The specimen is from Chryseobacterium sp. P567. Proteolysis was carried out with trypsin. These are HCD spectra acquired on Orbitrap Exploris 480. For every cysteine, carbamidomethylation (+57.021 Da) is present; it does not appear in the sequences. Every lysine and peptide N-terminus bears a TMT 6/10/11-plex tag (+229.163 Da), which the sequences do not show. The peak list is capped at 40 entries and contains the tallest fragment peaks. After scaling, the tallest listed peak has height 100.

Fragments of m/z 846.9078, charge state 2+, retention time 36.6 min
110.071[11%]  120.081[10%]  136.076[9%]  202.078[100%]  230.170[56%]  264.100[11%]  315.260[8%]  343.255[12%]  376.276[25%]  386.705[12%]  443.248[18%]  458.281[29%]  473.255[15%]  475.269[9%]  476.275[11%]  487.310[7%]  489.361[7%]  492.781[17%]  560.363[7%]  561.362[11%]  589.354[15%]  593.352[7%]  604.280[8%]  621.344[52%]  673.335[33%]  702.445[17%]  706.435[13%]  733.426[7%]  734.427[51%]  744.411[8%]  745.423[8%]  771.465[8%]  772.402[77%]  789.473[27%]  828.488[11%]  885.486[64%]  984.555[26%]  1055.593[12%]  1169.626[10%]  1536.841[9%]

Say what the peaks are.
230.170 whole tag, 264.100 y2, 473.255 b3, 673.335 b5, 744.411 a6, 772.402 b6, 885.486 b7, 984.555 b8, 1055.593 b9, 1169.626 b11

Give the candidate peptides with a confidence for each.
1. AGDAEVIVAGGMENM | 99%